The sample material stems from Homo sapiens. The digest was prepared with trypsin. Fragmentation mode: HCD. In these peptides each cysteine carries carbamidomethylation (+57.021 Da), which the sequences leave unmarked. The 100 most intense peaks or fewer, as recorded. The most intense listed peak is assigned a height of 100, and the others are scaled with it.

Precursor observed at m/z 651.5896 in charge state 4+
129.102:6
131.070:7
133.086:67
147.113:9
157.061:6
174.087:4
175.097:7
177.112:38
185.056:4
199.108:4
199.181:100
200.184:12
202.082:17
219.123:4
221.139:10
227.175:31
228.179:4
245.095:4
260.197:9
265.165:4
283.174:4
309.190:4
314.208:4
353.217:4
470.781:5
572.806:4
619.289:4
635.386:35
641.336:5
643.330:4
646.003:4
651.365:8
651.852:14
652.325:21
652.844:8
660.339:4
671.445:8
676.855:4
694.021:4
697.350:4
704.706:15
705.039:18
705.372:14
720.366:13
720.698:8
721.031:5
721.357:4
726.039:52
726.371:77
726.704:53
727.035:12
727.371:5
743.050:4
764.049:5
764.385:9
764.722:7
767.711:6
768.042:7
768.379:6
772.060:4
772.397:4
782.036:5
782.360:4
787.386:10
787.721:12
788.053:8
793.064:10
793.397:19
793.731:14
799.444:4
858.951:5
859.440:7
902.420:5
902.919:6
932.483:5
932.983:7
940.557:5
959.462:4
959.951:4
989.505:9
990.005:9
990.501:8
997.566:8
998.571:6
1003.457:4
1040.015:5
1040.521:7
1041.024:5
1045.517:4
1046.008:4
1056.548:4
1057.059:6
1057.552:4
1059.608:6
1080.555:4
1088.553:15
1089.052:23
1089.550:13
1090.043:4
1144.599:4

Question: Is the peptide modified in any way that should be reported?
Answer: Yes (oxidation on M14).

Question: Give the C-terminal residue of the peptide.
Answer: Residue: lysine (K).

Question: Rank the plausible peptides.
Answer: LISNPTNFNHIAHM(ox)GPGDGIQILK (confident)

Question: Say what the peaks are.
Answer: a2 (199.18), y20^3 13C (726.37), y20^3 13C2 (726.70), y20^3 (726.04), b2 (227.18), y20^2 13C (1089.05), y22^3 13C (793.40), y20^2 (1088.55), y22^3 13C2 (793.73), y20^2 13C2 (1089.55), y20^3 13C3 (727.04), a2 13C (200.18), y22^3 (793.06), y21^3 13C (764.39), y1 (147.11), y2 (260.20), y18^2 13C (990.01), y18^2 (989.51), y10 (997.57), y6 (671.45), y18^2 13C2 (990.50), y19^2 13C (1040.52), y17^2 13C (932.98), y21^3 13C2 (764.72), y1-18 (129.10), y10 13C (998.57), y9 (940.56), y17^2 (932.48), y21^3 (764.05), y19^2 (1040.02), y12^2 (641.34), y19^2 13C2 (1041.02), y9^2 (470.78), y16^2 (858.95), b2 13C (228.18), y20^2 13C3 (1090.04), y11^2 (572.81), y20-64^2 (1056.55), y11 (1144.60), b3 (314.21), y13^2 (676.86)

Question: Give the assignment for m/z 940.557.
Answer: m/z 940.557 is due to y9, that is, the last 9 residues (PGDGIQILK), charge 1+.